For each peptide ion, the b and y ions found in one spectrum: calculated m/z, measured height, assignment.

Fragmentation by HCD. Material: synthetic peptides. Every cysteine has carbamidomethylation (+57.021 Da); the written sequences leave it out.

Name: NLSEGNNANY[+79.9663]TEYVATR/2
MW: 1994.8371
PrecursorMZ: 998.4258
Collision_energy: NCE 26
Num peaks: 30
175.119 130 y1
228.134 420 b2
276.167 250 y2
315.166 80 b3
347.204 999 y3
444.209 40 b4
446.272 440 y4
501.230 40 b5
609.336 390 y5
615.273 100 b6
691.293 40 y11++
729.316 100 b7
738.378 210 y6
748.314 40 y12++
776.825 140 y13++
800.353 100 b8
839.426 450 y7
841.346 240 y14++
884.862 779 y15++
941.404 200 y16++
1082.455 330 y8
1157.426 30 b10
1196.498 699 y9
1267.535 549 y10
1381.578 390 y11
1495.621 130 y12
1552.643 400 y13
1649.648 40 b14
1681.685 70 y14
1768.717 120 y15

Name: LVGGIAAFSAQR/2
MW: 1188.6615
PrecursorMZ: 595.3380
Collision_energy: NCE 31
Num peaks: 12
213.160 220 b2
270.181 40 b3
327.203 20 b4
489.262 10 y10++
538.796 30 y11++
608.315 20 y5
679.352 20 y6
750.389 30 y7
863.473 60 y8
920.495 90 y9
977.516 999 y10
1076.585 50 y11

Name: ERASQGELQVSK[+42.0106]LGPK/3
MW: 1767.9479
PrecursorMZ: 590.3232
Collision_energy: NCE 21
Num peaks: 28
244.166 80 y2
286.151 20 b2
301.187 190 y3
315.154 10 b6++
336.208 80 y6++
379.675 220 b7++
385.742 170 y7++
414.271 120 y4
436.217 370 b8++
449.771 190 y8++
500.246 659 b9++
506.314 160 y9++
549.781 430 b10++
572.279 90 b5
584.377 80 y5
593.297 80 b11++
629.300 70 b6
671.409 999 y6
678.349 90 b12++
734.891 120 b13++
758.343 659 b7
763.402 90 b14++
770.477 829 y7
871.427 260 b8
898.536 370 y8
999.485 250 b9
1011.620 100 y9
1098.554 20 b10

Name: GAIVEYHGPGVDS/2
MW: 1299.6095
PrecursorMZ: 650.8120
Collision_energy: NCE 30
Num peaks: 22
106.050 90 y1
129.066 60 b2
221.077 430 y2
242.150 999 b3
320.145 20 y3
341.218 160 b4
470.261 50 b5
474.219 140 y5
530.241 60 y10++
531.241 350 y6
586.783 20 y11++
633.324 30 b6
668.300 310 y7
770.383 70 b7
827.405 50 b8
831.363 410 y8
960.406 789 y9
981.479 130 b10
1059.474 759 y10
1080.547 160 b11
1172.558 50 y11
1195.574 30 b12

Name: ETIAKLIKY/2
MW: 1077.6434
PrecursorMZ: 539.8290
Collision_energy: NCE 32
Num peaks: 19
182.081 999 y1
231.098 300 b2
310.176 559 y2
344.182 80 b3
368.242 60 y6++
415.219 70 b4
423.260 110 y3
424.784 180 y7++
449.292 110 b8++
475.308 110 y8++
536.344 100 y4
543.314 50 b5
656.398 250 b6
664.439 210 y5
735.476 539 y6
769.482 200 b7
848.560 320 y7
897.577 70 b8
949.608 30 y8

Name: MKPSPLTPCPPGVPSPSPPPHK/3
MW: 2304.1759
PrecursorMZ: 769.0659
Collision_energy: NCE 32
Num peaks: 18
147.113 130 y1
380.211 280 y7++
472.253 220 y9++
478.277 230 y4
575.330 599 y5
647.351 280 y13++
662.362 100 y6
755.412 140 b7
759.415 230 y7
846.447 110 y8
943.500 999 y9
1012.495 230 b9
1023.527 60 y20++
1196.642 120 y12
1263.622 150 b12
1293.695 110 y13
1362.691 150 b13
1550.778 90 y15

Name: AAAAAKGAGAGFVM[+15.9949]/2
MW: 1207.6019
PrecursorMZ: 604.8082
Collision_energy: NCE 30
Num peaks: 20
143.081 90 b2
166.053 999 y1
214.119 130 b3
265.122 539 y2
285.156 100 b4
356.193 80 b5
399.217 30 b11++
412.190 40 y3
469.212 50 y4
597.270 40 y6
612.346 80 b8
669.368 30 b9
740.405 60 b10
797.426 220 b11
853.424 50 y9
924.461 80 y10
944.495 330 b12
995.498 60 y11
1043.563 230 b13
1066.535 30 y12

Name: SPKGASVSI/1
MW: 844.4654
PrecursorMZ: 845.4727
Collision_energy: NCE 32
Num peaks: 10
185.092 340 b2
219.134 50 y2
313.187 390 b3
370.208 380 b4
441.246 739 b5
528.278 519 b6
627.346 999 b7
661.388 410 y7
714.378 340 b8
758.441 210 y8

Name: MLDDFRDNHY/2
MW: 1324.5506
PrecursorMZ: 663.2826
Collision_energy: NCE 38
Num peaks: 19
182.081 150 y1
245.132 240 b2
319.140 360 y2
360.159 70 b3
426.193 130 y6++
433.183 130 y3
475.186 80 b4
483.707 60 y7++
541.220 50 y8++
548.210 90 y4
597.762 70 y9++
704.311 90 y5
778.355 70 b6
851.379 999 y6
893.382 450 b7
966.406 340 y7
1007.425 699 b8
1081.433 769 y8
1194.517 310 y9

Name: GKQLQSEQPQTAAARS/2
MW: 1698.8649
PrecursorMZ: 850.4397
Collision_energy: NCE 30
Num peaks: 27
186.124 190 b2
262.151 70 y2
314.182 240 b3
333.188 100 y3
401.214 20 y8++
404.225 150 y4
427.266 230 b4
475.262 120 y5
555.325 150 b5
576.310 100 y6
642.357 50 b6
704.369 50 y7
757.882 60 y14++
771.400 110 b7
797.918 80 b15++
801.421 999 y8
821.929 60 y15++
899.458 240 b8
929.480 320 y9
1058.522 240 y10
1124.569 30 b10
1145.555 669 y11
1273.613 430 y12
1296.654 30 b12
1367.691 30 b13
1386.697 290 y13
1514.756 50 y14

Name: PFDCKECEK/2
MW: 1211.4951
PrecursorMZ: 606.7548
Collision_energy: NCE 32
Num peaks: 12
147.113 444 y1
245.128 289 b2
360.155 289 b3
427.181 111 y6++
436.186 178 y3
558.228 533 y8++
565.229 155 y4
693.324 133 y5
853.354 488 y6
968.381 999 y7
1066.397 111 b8
1115.450 577 y8